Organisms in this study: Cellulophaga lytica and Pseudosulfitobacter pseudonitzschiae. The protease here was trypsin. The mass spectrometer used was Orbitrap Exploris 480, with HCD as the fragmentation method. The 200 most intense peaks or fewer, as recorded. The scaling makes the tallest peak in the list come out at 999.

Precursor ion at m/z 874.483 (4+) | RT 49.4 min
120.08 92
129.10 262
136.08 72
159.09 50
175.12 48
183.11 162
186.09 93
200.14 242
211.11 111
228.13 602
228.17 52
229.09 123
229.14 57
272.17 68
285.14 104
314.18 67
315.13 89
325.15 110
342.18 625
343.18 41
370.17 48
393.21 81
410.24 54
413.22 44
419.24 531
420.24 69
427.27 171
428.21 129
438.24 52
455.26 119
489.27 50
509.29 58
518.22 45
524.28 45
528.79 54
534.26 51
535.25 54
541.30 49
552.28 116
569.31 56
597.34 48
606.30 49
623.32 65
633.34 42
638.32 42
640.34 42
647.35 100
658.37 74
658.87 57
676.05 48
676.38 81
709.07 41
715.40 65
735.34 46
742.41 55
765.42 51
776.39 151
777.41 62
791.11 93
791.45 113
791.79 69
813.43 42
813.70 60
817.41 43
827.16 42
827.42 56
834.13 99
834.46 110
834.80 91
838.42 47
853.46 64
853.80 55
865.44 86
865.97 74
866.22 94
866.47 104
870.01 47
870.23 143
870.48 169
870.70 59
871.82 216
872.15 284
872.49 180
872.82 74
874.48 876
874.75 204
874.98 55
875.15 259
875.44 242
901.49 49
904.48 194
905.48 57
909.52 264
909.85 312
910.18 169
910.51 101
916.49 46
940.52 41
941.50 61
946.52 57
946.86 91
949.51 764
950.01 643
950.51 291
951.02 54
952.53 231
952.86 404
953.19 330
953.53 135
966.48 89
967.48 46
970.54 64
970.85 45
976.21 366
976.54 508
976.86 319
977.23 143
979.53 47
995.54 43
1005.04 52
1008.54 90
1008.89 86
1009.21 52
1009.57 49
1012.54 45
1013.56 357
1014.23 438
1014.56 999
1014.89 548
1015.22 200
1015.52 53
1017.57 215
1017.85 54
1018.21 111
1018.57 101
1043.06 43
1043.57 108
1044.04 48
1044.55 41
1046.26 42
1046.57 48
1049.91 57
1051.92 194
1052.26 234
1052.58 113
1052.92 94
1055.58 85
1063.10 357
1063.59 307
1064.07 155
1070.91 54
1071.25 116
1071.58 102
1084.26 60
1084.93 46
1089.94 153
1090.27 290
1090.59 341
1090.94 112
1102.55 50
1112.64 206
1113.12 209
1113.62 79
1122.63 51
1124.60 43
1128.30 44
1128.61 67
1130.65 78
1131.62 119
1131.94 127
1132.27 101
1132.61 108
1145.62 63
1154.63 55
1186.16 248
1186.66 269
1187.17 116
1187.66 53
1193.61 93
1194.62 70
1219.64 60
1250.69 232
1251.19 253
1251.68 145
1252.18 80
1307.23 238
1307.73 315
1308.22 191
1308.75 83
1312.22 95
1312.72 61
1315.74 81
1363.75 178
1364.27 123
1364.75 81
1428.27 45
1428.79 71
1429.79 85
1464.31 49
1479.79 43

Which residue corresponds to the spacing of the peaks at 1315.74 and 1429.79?
Gap: 114.05 | Match: asparagine (N) | Residue mass: 114.04

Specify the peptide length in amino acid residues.
Peptide length = 31 residues.

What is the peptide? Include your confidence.
LNNLNAEILEFVVKPNSAVNGQIIKELDFPR (prob. 0.99)

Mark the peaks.
120.08 (Imm-F), 175.12 (y_1), 186.09 (NA internal), 200.14 (a_2), 211.11 (b_2-NH3), 228.13 (b_2), 229.09 (NN internal), 229.14 (b_2 13C), 272.17 (y_2), 314.18 (a_3), 315.13 (NAE internal), 325.15 (b_3-NH3), 342.18 (b_3), 343.18 (b_3 13C), 370.17 (PNSA internal), 413.22 (NLNA internal), 419.24 (y_3), 420.24 (y_3 13C), 427.27 (a_4), 438.24 (b_4-NH3), 455.26 (b_4), 509.29 (y_8^2), 534.26 (y_4), 552.28 (b_5-NH3), 569.31 (b_5), 623.32 (b_6-NH3), 633.34 (y_17^3), 640.34 (b_6), 647.35 (y_5), 658.37 (y_11^2), 658.87 (y_11^2 13C), 676.05 (y_18^3), 709.07 (y_19^3), 715.40 (y_12^2), 776.39 (y_6), 791.11 (y_21^3), 791.45 (y_21^3 13C), 791.79 (y_21^3 13C2), 834.13 (y_22^3), 834.46 (y_22^3 13C), 834.80 (y_22^3 13C2), 865.44 (b_8-NH3), 870.23 (precursor-NH3^4), 870.48 (precursor-NH3^4 13C), 871.82 (y_23^3), 872.15 (y_23^3 13C), 872.49 (y_23^3 13C2), 872.82 (y_23^3 13C3), 874.48 (precursor^4), 904.48 (y_7), 905.48 (y_7 13C), 909.52 (y_24^3), 909.85 (y_24^3 13C), 910.18 (y_24^3 13C2), 940.52 (y_17-H2O^2), 949.51 (y_17^2), 950.01 (y_17^2 13C), 950.51 (y_17^2 13C2), 951.02 (y_17^2 13C3), 952.53 (y_25^3), 952.86 (y_25^3 13C), 953.19 (y_25^3 13C2), 953.53 (y_25^3 13C3), 976.21 (y_26^3), 976.54 (y_26^3 13C), 995.54 (b_9), 1005.04 (y_18-NH3^2), 1013.56 (y_18^2), 1014.23 (y_27^3), 1014.56 (y_27^3 13C), 1014.89 (y_27^3 13C2), 1015.22 (y_27^3 13C3), 1017.57 (y_8), 1018.57 (y_8 13C), 1051.92 (y_28^3), 1052.26 (y_28^3 13C), 1052.58 (y_28^3 13C2), 1052.92 (y_28^3 13C3), 1063.10 (y_19^2), 1089.94 (y_29^3), 1090.27 (y_29^3 13C), 1090.59 (y_29^3 13C2), 1090.94 (y_29^3 13C3), 1112.64 (y_20^2), 1124.60 (b_10), 1130.65 (y_9), 1186.16 (y_21^2), 1186.66 (y_21^2 13C), 1187.17 (y_21^2 13C2), 1187.66 (y_21^2 13C3), 1250.69 (y_22^2), 1251.19 (y_22^2 13C), 1251.68 (y_22^2 13C2), 1252.18 (y_22^2 13C3), 1307.23 (y_23^2), 1307.73 (y_23^2 13C), 1308.22 (y_23^2 13C2), 1315.74 (y_11), 1363.75 (y_24^2), 1428.27 (y_25^2), 1429.79 (y_12)